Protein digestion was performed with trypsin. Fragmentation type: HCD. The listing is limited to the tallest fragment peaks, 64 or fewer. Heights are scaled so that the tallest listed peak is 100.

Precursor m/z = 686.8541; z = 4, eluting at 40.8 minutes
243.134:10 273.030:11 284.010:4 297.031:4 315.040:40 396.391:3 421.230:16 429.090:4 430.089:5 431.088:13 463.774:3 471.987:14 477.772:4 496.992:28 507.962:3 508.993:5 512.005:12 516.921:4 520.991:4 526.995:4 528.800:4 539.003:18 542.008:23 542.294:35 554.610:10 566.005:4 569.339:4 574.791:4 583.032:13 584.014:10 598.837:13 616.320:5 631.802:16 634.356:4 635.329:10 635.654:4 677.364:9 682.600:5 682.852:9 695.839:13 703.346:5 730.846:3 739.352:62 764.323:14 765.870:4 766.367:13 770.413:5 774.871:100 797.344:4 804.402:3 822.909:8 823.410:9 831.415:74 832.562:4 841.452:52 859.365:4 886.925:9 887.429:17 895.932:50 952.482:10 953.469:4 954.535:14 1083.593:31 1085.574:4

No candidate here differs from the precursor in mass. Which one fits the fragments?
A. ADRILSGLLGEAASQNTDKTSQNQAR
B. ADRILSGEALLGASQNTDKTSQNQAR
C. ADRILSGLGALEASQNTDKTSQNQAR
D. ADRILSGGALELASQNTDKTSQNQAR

The answer is D, ADRILSGGALELASQNTDKTSQNQAR.

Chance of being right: 99%
Fragment annotation: {"243.13": "int. LE", "421.23": "b9^2+", "477.77": "b10^2+", "516.92": "y14^3+", "542.29": "b11^2+", "554.61": "y15^3+", "569.34": "b5", "574.79": "y10^2+", "598.84": "b12^2+", "616.32": "y5", "631.80": "y11^2+", "634.36": "b13^2+", "635.33": "y17^3+", "682.60": "p-NH3^4+", "682.85": "p-NH3^4+ isotope", "695.84": "y12^2+", "703.35": "y6", "730.85": "y13-NH3^2+", "739.35": "y13^2+", "765.87": "y14-H2O^2+", "766.37": "y14-NH3^2+", "770.41": "b8", "774.87": "y14^2+", "804.40": "y7", "822.91": "y15-NH3^2+", "823.41": "y15-NH3^2+ isotope", "831.42": "y15^2+", "841.45": "b9", "886.93": "y16-H2O^2+", "887.43": "y16-NH3^2+", "895.93": "y16^2+", "952.48": "y17^2+", "954.54": "b10", "1083.59": "b11"}